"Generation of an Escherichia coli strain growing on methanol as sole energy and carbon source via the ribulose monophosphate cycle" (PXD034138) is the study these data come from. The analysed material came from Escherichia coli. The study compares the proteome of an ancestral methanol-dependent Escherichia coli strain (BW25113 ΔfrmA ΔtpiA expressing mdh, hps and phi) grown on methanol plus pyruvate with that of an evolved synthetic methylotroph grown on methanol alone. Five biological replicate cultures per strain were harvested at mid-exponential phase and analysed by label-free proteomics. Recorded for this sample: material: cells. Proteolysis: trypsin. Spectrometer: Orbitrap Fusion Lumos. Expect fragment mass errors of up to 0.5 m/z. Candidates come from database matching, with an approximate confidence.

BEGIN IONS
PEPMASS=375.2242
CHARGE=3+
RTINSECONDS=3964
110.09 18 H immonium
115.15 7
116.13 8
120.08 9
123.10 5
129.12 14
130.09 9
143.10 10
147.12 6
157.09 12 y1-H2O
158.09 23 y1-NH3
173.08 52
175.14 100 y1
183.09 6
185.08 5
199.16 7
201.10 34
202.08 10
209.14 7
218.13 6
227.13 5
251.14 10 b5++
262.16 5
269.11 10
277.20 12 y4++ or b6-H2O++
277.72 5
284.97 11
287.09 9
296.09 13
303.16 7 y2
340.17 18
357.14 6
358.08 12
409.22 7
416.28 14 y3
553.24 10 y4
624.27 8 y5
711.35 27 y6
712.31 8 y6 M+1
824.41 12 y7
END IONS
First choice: VSLLSAHIQR (prob. 0.99)
Mods: none; Explained intensity: 47%; Backbone bonds with an ion: 7 of 9; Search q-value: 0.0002; Protein match: Aminodeoxychorismate lyase (pabC, P28305); Protein positions: 36-45; Organism: Escherichia coli; Observed mass: 1122.651 Da